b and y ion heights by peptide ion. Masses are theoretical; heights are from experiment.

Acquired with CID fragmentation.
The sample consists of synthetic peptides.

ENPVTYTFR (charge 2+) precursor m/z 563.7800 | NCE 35
175.1190 | 5.0 (y1)
244.0928 | 19.0 (b2)
322.1874 | 35.0 (y2)
423.2350 | 79.0 (y3)
440.2140 | 7.0 (b4)
442.2372 | 100.0 (y7++)
499.2587 | 3.0 (y8++)
541.2617 | 6.0 (b5)
586.2984 | 78.0 (y4)
687.3461 | 96.0 (y5)
704.3250 | 1.0 (b6)
786.4145 | 5.0 (y6)
805.3727 | 2.0 (b7)
883.4672 | 82.0 (y7)

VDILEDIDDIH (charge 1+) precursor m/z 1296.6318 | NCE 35
384.1878 | 3.0 (y3)
441.2708 | 2.0 (b4)
499.2147 | 11.0 (y4)
570.3134 | 26.0 (b5)
612.2988 | 18.0 (y5)
685.3403 | 45.0 (b6)
727.3257 | 30.0 (y6)
798.4244 | 50.0 (b7)
856.3683 | 13.0 (y7)
913.4513 | 28.0 (b8)
969.4524 | 16.0 (y8)
1028.4783 | 100.0 (b9)
1082.5364 | 72.0 (y9)
1141.5623 | 47.0 (b10)
1197.5634 | 4.0 (y10)

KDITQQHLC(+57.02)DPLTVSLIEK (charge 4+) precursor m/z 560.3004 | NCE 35
276.1554 | 1.0 (y2)
295.1814 | 2.0 (y5++)
344.7156 | 9.0 (y6++)
357.2133 | 3.0 (b3)
389.2395 | 7.0 (y3)
395.2395 | 26.0 (y7++)
413.8644 | 2.0 (b10+++)
426.2221 | 3.0 (b7++)
446.2153 | 15.0 (b11+++)
482.7642 | 3.0 (b8++)
483.9100 | 12.0 (b12+++)
500.3079 | 1.0 (y9++)
502.3235 | 10.0 (y4)
508.9412 | 1.0 (y13+++)
517.5926 | 42.0 (b13+++)
550.6154 | 2.0 (b14+++)
551.6274 | 77.0 (y14+++)
579.6260 | 6.0 (b15+++)
589.3555 | 36.0 (y5)
617.3207 | 2.0 (b16+++)
620.2930 | 51.0 (b10++)
655.0154 | 4.0 (b17+++)
668.8193 | 83.0 (b11++)
688.4240 | 20.0 (y6)
698.0296 | 20.0 (b18+++)
704.0331 | 1.0 (y18+++)
725.3614 | 100.0 (b12++)
762.9081 | 1.0 (y13++)
775.8852 | 16.0 (b13++)
789.4716 | 46.0 (y7)
825.4194 | 3.0 (b14++)
851.4370 | 3.0 (b7)
868.9354 | 1.0 (b15++)
902.5557 | 3.0 (y8)
925.4775 | 1.0 (b16++)
982.0195 | 2.0 (b17++)

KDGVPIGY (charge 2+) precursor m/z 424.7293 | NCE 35
182.0812 | 36.0 (y1)
239.1026 | 75.0 (y2)
244.1292 | 9.0 (b2)
334.1923 | 5.0 (b7++)
352.1867 | 2.0 (y3)
400.2191 | 69.0 (b4)
449.2395 | 91.0 (y4)
497.2718 | 3.0 (b5)
605.3293 | 2.0 (y6)
610.3559 | 100.0 (b6)
667.3774 | 53.0 (b7)

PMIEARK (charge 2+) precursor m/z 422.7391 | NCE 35
147.1128 | 5.1 (y1)
229.1005 | 37.7 (b2)
303.2139 | 2.0 (y2)
308.6925 | 6.1 (y5++)
342.1846 | 12.2 (b3)
349.6863 | 8.2 (b6++)
374.2127 | 5.1 (y6++)
374.2510 | 32.6 (y3)
471.2272 | 8.2 (b4)
503.2936 | 34.7 (y4)
542.2643 | 13.3 (b5)
616.3777 | 100.0 (y5)
698.3654 | 9.2 (b6)
747.4182 | 16.3 (y6)

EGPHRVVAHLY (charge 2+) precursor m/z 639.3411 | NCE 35
295.1652 | 10.0 (y2)
388.2141 | 1.0 (b7++)
421.1830 | 4.0 (b4)
432.2242 | 12.0 (y3)
492.2621 | 96.0 (b9++)
497.7827 | 1.0 (y8++)
503.2613 | 21.0 (y4)
546.3091 | 6.0 (y9++)
548.8041 | 100.0 (b10++)
574.8198 | 66.0 (y10++)
577.2841 | 5.0 (b5)
602.3297 | 7.0 (y5)
676.3525 | 3.0 (b6)
701.3981 | 3.0 (y6)
775.4210 | 23.0 (b7)
846.4581 | 23.0 (b8)
857.4992 | 3.0 (y7)
983.5170 | 11.0 (b9)
994.5581 | 1.0 (y8)
1096.6011 | 2.0 (b10)
1148.6323 | 2.0 (y10)

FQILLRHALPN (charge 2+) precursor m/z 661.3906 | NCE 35
230.1135 | 46.0 (y2)
276.1343 | 9.0 (b2)
343.1976 | 10.0 (y3)
386.2474 | 1.0 (b6++)
389.2183 | 6.0 (b3)
410.7430 | 1.0 (y7++)
414.2347 | 2.0 (y4)
454.7769 | 4.0 (b7++)
467.2851 | 2.0 (y8++)
490.2954 | 19.0 (b8++)
502.3024 | 6.0 (b4)
523.8271 | 6.0 (y9++)
546.8375 | 49.0 (b9++)
551.2936 | 6.0 (y5)
587.8564 | 9.0 (y10++)
595.3638 | 17.0 (b10++)
615.3865 | 6.0 (b5)
707.3947 | 8.0 (y6)
771.4875 | 8.0 (b6)
820.4788 | 10.0 (y7)
908.5465 | 7.0 (b7)
933.5629 | 11.0 (y8)
979.5836 | 25.0 (b8)
1046.6470 | 13.0 (y9)
1092.6676 | 100.0 (b9)

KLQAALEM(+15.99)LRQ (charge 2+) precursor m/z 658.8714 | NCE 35
242.1863 | 14.3 (b2)
303.1775 | 14.3 (y2)
313.2052 | 9.5 (b6++)
370.2449 | 9.5 (b3)
403.2155 | 4.8 (y6++)
416.2616 | 14.3 (y3)
441.2820 | 14.3 (b4)
512.3191 | 42.8 (b5)
538.2819 | 4.8 (y9++)
563.2970 | 38.1 (y4)
585.8368 | 100.0 (b10++)
594.8239 | 28.6 (y10++)
625.4032 | 33.3 (b6)
692.3396 | 42.8 (y5)
754.4457 | 19.0 (b7)
805.4236 | 57.1 (y6)
876.4608 | 47.6 (y7)
901.4811 | 4.8 (b8)
947.4979 | 57.1 (y8)
1014.5652 | 9.5 (b9)
1075.5564 | 47.6 (y9)
1170.6664 | 33.3 (b10)
1188.6405 | 38.1 (y10)